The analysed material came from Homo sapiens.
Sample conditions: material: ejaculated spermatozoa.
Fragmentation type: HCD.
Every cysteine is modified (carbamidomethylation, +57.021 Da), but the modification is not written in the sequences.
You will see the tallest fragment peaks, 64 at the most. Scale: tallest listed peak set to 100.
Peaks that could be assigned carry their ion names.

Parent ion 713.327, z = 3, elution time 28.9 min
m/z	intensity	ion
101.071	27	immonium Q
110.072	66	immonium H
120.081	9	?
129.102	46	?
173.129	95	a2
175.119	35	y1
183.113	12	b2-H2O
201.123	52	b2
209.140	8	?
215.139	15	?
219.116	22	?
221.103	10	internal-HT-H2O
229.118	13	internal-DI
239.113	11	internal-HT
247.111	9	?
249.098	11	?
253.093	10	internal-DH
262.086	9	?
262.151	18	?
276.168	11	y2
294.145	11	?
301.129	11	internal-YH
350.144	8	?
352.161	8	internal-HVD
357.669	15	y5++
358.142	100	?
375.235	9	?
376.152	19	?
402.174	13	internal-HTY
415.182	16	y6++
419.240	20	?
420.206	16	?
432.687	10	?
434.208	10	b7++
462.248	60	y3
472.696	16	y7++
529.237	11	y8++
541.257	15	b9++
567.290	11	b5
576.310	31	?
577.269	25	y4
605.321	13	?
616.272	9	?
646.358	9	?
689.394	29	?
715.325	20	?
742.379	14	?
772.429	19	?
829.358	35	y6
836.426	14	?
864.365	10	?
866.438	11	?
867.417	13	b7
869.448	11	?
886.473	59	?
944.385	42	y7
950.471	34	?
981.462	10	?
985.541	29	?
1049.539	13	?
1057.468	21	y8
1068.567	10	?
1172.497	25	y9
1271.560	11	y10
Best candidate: SIQHTYHVDIN[+0.9840]DHDWTR [0.99]
Modified residues: deamidation on N11
Elemental formula: C93H132N28O31
Matched intensity: 51%
Bond coverage: 12 of 16
Protein match: Semenogelin-2 (SEMG2, Q02383)
Position in protein: 64-80
Precursor neutral mass: 2136.959 Da
Stretches of unproven order: S1-I2, Q3-T5, Y6-H7